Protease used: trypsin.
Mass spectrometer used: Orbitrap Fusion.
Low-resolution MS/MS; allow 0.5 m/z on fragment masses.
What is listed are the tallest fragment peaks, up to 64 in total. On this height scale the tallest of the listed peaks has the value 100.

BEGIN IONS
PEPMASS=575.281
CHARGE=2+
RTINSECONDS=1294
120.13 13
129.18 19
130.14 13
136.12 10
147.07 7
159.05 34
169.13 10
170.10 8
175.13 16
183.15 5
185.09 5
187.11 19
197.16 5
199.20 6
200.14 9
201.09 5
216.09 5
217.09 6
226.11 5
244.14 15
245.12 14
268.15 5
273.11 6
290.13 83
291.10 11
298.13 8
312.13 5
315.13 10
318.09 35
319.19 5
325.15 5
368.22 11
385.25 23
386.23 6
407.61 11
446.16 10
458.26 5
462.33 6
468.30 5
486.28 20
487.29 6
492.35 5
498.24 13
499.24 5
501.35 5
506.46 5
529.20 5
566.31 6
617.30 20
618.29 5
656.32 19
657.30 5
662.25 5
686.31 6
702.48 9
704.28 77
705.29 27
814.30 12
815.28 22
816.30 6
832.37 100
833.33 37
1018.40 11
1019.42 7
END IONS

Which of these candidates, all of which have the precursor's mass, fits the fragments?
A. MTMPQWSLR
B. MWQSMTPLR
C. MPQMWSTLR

Final answer: B, MWQSMTPLR. Ion types: b and y; matched: 2 for A, 10 for B and 3 for C.

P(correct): 99%
What each peak is: W immonium 159.05; y1+ 175.13; y4++ 244.14; a2+ 290.13; b2+ 318.09; y3-NH3+ 368.22; y3+ 385.25; y3+ M+1 386.23; b3+ 446.16; y4-H2O+ 468.30; y4+ 486.28; y4+ M+1 487.29; prec-H2O++ 566.31; y5+ 617.30; y5+ M+1 618.29; y6-H2O+ 686.31; y6+ 704.28; y6+ M+1 705.29; y7-H2O+ 814.30; y7-NH3+ 815.28; y7-NH3+ M+1 816.30; y7+ 832.37; y7+ M+1 833.33; y8+ 1018.40; y8+ M+1 1019.42